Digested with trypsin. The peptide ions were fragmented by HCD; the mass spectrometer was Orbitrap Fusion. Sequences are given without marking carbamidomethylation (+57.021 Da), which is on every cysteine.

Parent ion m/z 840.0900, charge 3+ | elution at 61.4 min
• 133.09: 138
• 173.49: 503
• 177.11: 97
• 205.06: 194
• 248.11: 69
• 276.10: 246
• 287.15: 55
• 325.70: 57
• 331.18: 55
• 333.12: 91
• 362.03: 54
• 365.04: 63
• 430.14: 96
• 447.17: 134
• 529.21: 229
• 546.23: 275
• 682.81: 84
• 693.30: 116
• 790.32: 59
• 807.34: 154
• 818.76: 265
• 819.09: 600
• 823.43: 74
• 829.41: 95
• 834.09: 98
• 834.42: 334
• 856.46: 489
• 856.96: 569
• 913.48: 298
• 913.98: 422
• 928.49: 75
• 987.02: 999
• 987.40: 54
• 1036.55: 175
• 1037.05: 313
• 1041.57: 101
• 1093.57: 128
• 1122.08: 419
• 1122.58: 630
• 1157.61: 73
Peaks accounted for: 325.70 [y5^2]; 928.49 [y7]; 1041.57 [y8]; 856.46 [y14^2]; 913.48 [y15^2]; 987.02 [y16^2]; 1036.55 [y17^2]; 1093.57 [y18^2]; 1122.08 [y19^2]; 1157.61 [y20^2]; 205.06 [b2]; 276.10 [b3]; 333.12 [b4]; 447.17 [b5]; 546.23 [b6]; 693.30 [b7]; 807.34 [b8]; 430.14 [b5-NH3]; 529.21 [b6-NH3]; 790.32 [b8-NH3]; 248.11 [a3]; 818.76 [parent-CH4SO^3]; 834.09 [parent-H2O^3]; 834.42 [parent-NH3^3]; 819.09 [parent-CH4SO^3 M+1]; 856.96 [y14^2 M+1]; 913.98 [y15^2 M+1]; 1037.05 [y17^2 M+1]; 1122.58 [y19^2 M+1]
Suggested sequence: M(ox)GAGNVFNPGQQFILYDAIYKR
P(correct): 0.90
Formula: C115H172N30O32S
Calculated monoisotopic mass: 2517.2475 Da
Precursor mass error: +0.3 ppm
Share of listed intensity explained: 86%
Bonds covered: 10 of 21
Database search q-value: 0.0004
Precursor neutral mass: 2517.248 Da